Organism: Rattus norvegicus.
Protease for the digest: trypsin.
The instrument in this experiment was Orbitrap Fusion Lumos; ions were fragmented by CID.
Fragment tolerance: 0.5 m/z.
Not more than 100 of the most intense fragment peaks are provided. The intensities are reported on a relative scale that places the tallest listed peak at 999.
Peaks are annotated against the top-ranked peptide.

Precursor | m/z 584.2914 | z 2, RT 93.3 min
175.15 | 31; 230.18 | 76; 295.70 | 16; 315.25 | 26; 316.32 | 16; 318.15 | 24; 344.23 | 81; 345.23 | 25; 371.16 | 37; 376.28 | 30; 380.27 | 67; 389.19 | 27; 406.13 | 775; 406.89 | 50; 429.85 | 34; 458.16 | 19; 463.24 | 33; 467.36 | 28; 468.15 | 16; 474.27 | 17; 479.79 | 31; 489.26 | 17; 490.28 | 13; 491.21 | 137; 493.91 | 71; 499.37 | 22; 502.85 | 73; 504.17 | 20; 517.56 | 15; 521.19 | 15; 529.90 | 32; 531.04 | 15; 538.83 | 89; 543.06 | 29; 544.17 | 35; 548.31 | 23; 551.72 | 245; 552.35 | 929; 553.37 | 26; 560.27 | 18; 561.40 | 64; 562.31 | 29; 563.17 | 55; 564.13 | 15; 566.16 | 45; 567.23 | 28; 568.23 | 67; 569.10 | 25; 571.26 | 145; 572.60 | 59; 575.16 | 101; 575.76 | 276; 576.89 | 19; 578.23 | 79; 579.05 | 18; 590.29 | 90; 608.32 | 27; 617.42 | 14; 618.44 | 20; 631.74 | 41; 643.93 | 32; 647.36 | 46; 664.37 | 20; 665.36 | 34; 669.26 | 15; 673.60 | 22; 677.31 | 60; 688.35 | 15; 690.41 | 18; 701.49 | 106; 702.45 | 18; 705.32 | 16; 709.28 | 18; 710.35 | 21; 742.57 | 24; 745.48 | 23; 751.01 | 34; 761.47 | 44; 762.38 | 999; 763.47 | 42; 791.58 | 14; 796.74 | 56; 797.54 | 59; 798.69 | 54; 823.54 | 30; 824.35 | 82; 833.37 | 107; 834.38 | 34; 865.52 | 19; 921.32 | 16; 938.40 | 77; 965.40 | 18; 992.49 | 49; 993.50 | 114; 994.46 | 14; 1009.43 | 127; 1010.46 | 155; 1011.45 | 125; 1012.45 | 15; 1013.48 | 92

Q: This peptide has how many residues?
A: Residues: 8.

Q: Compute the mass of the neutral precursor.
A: Computed: 1166.568 Da. Method: (m/z − 1.00728) × 2.

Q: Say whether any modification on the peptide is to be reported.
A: Yes, it has a TMT 6/10/11-plex tag on the N-terminus and carbamidomethylation on C7.

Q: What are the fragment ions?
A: y1+ 175.15, y2-NH3+ 318.15, b1+ 344.23, y3-NH3+ 389.19, y3+ 406.13, a2+ 463.24, b2+ 491.21, precursor-H2O++ 575.16, y5+ 578.23, y5+ M+1 579.05, b3+ 590.29, b4+ 647.36, y6+ 677.31, b5+ 762.38, b5+ M+1 763.47, y7+ 824.35, b6+ 833.37, b6+ M+1 834.38, b7+ 993.50, b7+ M+1 994.46

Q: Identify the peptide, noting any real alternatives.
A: [TMT6plex]-NFVGDAC[Carbamidomethyl]R - 0.99

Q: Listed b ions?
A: b1, b2, b3, b4, b5, b6 and b7.